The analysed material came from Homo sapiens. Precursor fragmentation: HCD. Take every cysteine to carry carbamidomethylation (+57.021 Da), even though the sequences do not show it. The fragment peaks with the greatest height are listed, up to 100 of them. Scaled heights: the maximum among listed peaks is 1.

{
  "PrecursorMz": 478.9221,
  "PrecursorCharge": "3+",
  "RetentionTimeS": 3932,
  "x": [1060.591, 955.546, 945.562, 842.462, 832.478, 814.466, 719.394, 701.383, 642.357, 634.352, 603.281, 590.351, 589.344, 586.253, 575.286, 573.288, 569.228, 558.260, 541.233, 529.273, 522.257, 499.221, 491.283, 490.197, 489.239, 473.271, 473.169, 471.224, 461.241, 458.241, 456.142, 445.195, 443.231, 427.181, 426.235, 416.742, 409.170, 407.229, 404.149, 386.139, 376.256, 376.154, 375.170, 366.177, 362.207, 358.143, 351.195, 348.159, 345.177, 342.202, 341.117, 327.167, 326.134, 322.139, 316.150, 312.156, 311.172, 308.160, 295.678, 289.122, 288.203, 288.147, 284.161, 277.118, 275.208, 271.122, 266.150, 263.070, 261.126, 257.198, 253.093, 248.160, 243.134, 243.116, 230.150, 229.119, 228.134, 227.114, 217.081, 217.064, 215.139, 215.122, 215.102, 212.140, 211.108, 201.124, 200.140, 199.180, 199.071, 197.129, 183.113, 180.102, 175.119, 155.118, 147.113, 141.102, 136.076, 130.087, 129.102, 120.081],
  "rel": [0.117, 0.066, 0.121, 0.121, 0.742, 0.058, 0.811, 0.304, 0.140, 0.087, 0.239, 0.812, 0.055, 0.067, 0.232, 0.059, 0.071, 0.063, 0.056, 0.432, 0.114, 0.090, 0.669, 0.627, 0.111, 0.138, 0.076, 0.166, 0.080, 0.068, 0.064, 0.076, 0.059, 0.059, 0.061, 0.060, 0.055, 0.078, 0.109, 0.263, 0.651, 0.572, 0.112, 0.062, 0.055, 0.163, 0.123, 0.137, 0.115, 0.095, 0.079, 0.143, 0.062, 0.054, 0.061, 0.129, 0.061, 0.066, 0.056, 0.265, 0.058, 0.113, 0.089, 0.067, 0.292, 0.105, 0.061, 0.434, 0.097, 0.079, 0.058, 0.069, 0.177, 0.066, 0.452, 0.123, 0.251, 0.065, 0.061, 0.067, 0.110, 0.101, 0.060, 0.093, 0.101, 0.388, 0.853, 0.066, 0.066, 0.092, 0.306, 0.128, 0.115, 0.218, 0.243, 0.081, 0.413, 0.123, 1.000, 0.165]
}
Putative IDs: {"NLM[Oxidation]DILEVDTKK": "very high"}
Modifications: oxidation on M3
Calculated monoisotopic mass: 1433.7436 Da
Error: +0.6 ppm
Cleavages seen: 10 of 11
Stretches of unproven order: N1-L2
Assignments: 147.113 y1, 275.208 y2, 376.256 y3, 491.283 y4, 590.351 y5, 295.678 y5^2+, 719.394 y6, 832.478 y7, 416.742 y7^2+, 945.562 y8, 1060.591 y9, 228.134 b2, 375.170 b3, 490.197 b4, 603.281 b5, 129.102 y1-H2O, 130.087 y1-NH3, 257.198 y2-H2O, 473.271 y4-H2O, 701.383 y6-H2O, 351.195 y6-H2O^2+, 814.466 y7-H2O, 211.108 b2-NH3, 311.172 b3-CH4SO, 358.143 b3-NH3, 473.169 b4-NH3, 586.253 b5-NH3, 200.140 a2, 575.286 a5, 199.071 internal DT-H2O, 201.124 internal DI-CO, 212.140 internal TK-H2O, 215.102 internal VD, 215.139 internal LE-CO, 217.081 internal DT, 229.119 internal DI, 230.150 internal TK, 243.134 internal LE, 261.126 internal LM[Oxidation], 263.070 internal M[Oxidation]D, 316.150 internal VDT, 327.167 internal DTK-H2O, 342.202 internal DIL, 345.177 internal DTK, 376.154 internal LM[Oxidation]D, 445.195 internal EVDT, 489.239 internal LM[Oxidation]DI